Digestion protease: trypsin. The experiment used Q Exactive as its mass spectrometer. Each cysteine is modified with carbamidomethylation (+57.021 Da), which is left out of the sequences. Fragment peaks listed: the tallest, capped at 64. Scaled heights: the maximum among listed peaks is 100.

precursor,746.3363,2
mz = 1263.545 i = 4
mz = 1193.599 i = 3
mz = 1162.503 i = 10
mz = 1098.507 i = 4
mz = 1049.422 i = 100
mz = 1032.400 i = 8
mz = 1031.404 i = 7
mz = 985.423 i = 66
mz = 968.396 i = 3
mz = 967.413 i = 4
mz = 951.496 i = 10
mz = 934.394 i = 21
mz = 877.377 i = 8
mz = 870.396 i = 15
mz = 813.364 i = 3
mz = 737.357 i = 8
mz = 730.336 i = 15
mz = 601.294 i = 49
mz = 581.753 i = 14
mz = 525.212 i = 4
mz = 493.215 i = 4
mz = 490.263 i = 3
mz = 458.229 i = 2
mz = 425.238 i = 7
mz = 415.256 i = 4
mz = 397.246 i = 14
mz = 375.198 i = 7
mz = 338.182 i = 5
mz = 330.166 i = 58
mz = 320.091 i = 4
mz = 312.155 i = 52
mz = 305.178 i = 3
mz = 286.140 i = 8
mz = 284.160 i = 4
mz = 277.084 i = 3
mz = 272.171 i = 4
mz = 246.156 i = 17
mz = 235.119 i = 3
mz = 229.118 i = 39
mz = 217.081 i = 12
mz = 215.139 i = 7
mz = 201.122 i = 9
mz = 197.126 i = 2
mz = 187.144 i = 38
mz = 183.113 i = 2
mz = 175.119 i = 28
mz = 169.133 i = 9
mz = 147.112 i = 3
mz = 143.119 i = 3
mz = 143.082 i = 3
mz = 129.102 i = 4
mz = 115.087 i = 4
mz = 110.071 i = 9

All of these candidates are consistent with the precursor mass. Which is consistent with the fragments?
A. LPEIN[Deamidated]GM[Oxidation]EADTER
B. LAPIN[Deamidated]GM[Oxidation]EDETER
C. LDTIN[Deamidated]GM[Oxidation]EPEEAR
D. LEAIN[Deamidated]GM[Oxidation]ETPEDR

Answer: C, LDTIN[Deamidated]GM[Oxidation]EPEEAR. Matching the b and y ions to the spectrum gives 1 for A, 1 for B, 14 for C and 1 for D.

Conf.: 99%
Assignments:
mz,ion
1049.422,y9
985.423,y9-CH4SO
330.166,b3
312.155,b3-H2O
601.294,y5
229.118,b2
187.144,internal-TI-CO
175.119,y1
934.394,y8
246.156,y2
730.336,y6
870.396,y8-CH4SO
581.753,y10++
217.081,internal-DT
1162.503,y10
201.122,a2
286.140,internal-IN[Deamidated]G
877.377,y7
1032.400,y9-NH3
215.139,internal-TI
425.238,b4-H2O
375.198,y3
1031.404,y9-H2O
525.212,y9++
1263.545,y11
1098.507,y10-CH4SO
493.215,y9-CH4SO++
320.091,internal-N[Deamidated]GM[Oxidation]
277.084,internal-M[Oxidation]E
197.126,internal-TI-H2O